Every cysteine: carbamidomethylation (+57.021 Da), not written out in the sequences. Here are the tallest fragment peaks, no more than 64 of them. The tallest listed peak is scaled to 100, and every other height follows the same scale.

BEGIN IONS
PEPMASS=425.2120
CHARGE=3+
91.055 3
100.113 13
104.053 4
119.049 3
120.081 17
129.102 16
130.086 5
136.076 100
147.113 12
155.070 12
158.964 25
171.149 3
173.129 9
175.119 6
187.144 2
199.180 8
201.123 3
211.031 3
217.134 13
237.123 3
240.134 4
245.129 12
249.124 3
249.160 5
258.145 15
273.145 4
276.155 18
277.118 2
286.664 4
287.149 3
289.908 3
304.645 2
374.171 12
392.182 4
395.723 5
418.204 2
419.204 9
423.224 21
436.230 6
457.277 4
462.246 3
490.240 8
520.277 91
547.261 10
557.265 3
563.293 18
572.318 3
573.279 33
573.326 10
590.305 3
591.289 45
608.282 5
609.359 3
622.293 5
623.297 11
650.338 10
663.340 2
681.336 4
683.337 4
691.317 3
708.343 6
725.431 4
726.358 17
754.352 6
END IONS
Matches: {"FRDATYPFEK": "99%"}
PTMs: none
Monoisotopic mass: 1272.6139 Da
Precursor mass error: +0.2 ppm
Matched intensity: 68%
Backbone bonds with an ion: 7 of 9
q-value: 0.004
From protein: Peptide/opine/nickel ABC uptake transporter, substrate-binding protein (NCAV_0776, A0A2K5AQR5)
Protein positions: 676-685
Peaks accounted for: y1 at 147.113 | y2 at 276.155 | y3 at 423.224 | y4 at 520.277 | y5 at 683.337 | b3 at 419.204 | b4 at 490.240 | b5 at 591.289 | b6 at 754.352 | y1-18 at 129.102 | y1-17 at 130.086 | y2-18 at 258.145 | b2-17 at 287.149 | b5-18 at 573.279 | a4 at 462.246 | a5 at 563.293 | a6 at 726.358 | PF-28 internal at 217.134 | PF internal at 245.129 | FE-28 internal at 249.124 | FE internal at 277.118 | PFE internal at 374.171 | immonium F at 120.081 | immonium Y at 136.076

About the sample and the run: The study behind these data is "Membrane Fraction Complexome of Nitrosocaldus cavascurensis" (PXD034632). Material from Candidatus Nitrosocaldus cavascurensis was analysed. Experimental condition: material: cell membrane fraction; medium: freshwater medium with 1 mM ammonium chloride and 1 mM pyruvate; setting: bioreactor batch culture at 68 °C, pH 7.0; extract: n-dodecyl-beta-D-maltoside solubilized membrane proteins, blue-native PAGE gel bands. Cleaved with trypsin. Instrument used: Q Exactive HF. The software merged each recognised isotope cluster into one peak at charge 1.